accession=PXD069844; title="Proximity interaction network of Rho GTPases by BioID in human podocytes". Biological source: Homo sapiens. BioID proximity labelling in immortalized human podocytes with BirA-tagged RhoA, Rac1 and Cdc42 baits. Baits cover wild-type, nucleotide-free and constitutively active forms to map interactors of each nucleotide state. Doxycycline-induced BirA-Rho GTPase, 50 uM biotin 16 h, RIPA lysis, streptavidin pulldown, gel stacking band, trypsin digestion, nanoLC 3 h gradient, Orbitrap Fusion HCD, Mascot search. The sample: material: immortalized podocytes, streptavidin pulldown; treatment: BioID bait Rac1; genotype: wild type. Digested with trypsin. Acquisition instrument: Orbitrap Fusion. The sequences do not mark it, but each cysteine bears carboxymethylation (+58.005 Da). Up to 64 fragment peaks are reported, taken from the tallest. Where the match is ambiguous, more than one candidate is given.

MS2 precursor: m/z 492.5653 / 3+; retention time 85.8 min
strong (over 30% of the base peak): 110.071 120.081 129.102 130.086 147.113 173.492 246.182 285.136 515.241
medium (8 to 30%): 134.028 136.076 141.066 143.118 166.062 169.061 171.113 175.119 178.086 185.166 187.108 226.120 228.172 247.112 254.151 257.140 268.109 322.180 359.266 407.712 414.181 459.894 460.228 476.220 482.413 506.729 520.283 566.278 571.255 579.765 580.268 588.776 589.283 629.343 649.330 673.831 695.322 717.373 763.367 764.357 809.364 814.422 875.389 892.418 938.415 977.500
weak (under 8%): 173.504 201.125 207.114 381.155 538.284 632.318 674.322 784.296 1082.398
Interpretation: EGLFHENECIVK
Confidence: 0.99
Theoretical neutral mass: 1474.6762 Da; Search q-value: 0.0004; Taxon: Homo sapiens; Neutral mass: 1474.674 Da
Interpreted peaks:
147.11 y1 +K
246.18 y2 +V
359.27 y3 +I
520.28 y4 +C
649.33 y5 +E
763.37 y6 +N
892.42 y7 +E
515.24 y8²⁺ +H
588.78 y9²⁺ +F
673.83 y11²⁺ +GL
414.18 b7²⁺
129.10 y1-H2O
130.09 y1-NH3
228.17 y2-H2O
875.39 y7-NH3
506.73 y8-NH3²⁺
579.77 y9-H2O²⁺
580.27 y9-NH3²⁺
169.06 b2-H2O
566.28 b5-H2O
695.32 b6-H2O
809.36 b7-H2O
938.42 b8-H2O
143.12 int GL-CO
171.11 int GL
257.14 int FH-CO
285.14 int FH
381.16 int HEN
110.07 H immonium
120.08 F immonium
589.28 y9²⁺ iso1